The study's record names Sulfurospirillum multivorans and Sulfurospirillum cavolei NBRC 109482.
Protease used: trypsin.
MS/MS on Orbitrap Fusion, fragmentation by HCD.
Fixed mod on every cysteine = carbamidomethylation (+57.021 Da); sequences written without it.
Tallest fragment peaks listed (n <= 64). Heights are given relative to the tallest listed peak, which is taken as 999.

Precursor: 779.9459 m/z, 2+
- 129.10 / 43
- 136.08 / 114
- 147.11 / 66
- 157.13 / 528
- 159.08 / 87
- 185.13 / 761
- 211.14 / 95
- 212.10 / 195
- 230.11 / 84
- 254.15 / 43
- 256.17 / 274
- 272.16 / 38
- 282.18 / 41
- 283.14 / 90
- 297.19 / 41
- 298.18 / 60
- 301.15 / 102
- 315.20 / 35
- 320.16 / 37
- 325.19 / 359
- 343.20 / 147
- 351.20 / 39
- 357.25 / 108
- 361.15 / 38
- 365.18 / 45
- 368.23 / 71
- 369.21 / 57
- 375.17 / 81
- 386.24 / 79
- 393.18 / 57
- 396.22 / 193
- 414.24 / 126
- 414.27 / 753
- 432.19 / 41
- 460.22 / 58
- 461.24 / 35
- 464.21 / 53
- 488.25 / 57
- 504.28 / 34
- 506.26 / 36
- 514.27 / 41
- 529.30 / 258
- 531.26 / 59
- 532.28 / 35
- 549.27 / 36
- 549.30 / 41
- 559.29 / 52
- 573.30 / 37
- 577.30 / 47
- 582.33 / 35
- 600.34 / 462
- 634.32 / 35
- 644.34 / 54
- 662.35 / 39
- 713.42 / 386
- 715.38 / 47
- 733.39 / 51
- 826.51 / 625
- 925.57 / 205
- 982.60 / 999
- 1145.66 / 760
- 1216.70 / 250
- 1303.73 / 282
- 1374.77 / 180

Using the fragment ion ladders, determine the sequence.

Neutral precursor mass: 1557.877 Da, from m/z 779.9459 at charge 2+.

y-ion ladder, read starting at the C-terminus, from H2O plus a proton (19.018):
y1 147.11: +128.09 = K
y3 357.25: +210.14 = a gap that may be L/I + P (this step gives no order)
y4 414.27: +57.02 = G
y5 529.30: +115.03 = D
y6 600.34: +71.04 = A
y7 713.42: +113.08 = L/I
y8 826.51: +113.09 = L/I
y9 925.57: +99.06 = V
y10 982.60: +57.03 = G
y11 1145.66: +163.06 = Y
y12 1216.70: +71.04 = A
y13 1303.73: +87.03 = S
y14 1374.77: +71.04 = A
Final y -> MH+: 184.11 = a gap that may be A + L/I (this step gives no order)

The b ions, taken from the N-terminus, build up from a proton (1.007):
b2 185.13: +184.12 = a gap that may be A + L/I (this step gives no order)
b3 256.17: +71.04 = A
b4 343.20: +87.03 = S
b5 414.24: +71.04 = A
b6 577.30: +163.06 = Y
b7 634.32: +57.02 = G
b8 733.39: +99.07 = V

Putting the steps together: [gap 184.12]ASAYGVLLADG[gap 210.14]K. This is not a full sequence. Each L may be isoleucine.

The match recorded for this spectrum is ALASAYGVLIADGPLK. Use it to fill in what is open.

- AL: calculated 184.121, observed 184.12
- PL: calculated 210.137, observed 210.14
The whole peptide comes to 1557.877 Da, against 1557.877 measured.

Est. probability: 99%
Peak identities:
y1: 147.11
y3: 357.25
y4: 414.27
y5: 529.30
y6: 600.34
y7: 713.42
y8: 826.51
y9: 925.57
y10: 982.60
y11: 1145.66
y12: 1216.70
y13: 1303.73
y14: 1374.77
b2: 185.13
b3: 256.17
b4: 343.20
b5: 414.24
b6: 577.30
b7: 634.32
b8: 733.39
y1-H2O: 129.10
y6-H2O: 582.33
b4-H2O: 325.19
b5-H2O: 396.22
b6-H2O: 559.29
b8-H2O: 715.38
a2: 157.13
a4: 315.20
a5: 386.24
a6: 549.30
internal-AS: 159.08
internal-PL: 211.14
internal-ASA-H2O: 212.10
internal-ASA: 230.11
internal-LAS-H2O: 254.15
internal-LAS: 272.16
internal-YGV: 320.16
internal-ASAY: 393.18
imm Y: 136.08